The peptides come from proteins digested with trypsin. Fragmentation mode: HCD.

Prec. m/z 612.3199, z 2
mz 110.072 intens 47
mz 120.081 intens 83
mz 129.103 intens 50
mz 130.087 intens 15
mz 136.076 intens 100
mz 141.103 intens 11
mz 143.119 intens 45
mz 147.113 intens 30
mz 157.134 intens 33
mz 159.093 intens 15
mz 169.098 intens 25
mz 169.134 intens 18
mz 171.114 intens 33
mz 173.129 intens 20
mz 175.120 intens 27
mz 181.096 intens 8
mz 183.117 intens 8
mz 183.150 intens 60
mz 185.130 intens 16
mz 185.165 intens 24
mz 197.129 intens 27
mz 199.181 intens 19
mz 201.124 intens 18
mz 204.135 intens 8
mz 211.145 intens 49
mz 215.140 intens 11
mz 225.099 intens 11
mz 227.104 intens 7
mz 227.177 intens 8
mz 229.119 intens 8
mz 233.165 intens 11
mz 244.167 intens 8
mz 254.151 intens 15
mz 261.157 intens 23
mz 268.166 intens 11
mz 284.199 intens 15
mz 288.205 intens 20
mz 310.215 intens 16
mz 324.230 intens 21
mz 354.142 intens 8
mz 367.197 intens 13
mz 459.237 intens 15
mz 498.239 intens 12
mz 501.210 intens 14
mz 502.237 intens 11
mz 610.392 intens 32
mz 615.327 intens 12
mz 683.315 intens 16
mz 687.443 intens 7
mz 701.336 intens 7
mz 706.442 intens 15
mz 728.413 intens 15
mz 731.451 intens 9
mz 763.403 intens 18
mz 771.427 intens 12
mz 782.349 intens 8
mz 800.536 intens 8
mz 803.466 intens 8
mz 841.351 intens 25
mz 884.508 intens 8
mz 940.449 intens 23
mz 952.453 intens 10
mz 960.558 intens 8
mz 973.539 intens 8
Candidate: GLLVDDIMGYK
Confidence: 99%
Lower-ranked matches: none close
Modifications: none
Formula: C55H90N12O17S
Error: -1.2 ppm
Matched intensity: 26%
Bond coverage: 5 of 10
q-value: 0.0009
Order not fixed by the main ion series: G1-L2, V4-I7, G9-Y10
Peak assignments: 129.103 is y1-H2O | 130.087 is y1-NH3 | 136.076 is immonium Y | 143.119 is a2 | 147.113 is y1 | 171.114 is b2 | 284.199 is b3 | 367.197 is y3 | 498.239 is y4 | 940.449 is y8
Probable second peptide in the scan: HSEFISYPISLWTEK (3+), giving 225.099 is b2 | 354.142 is b3 | 501.210 is b4 | 763.403 is y6 | 973.539 is y8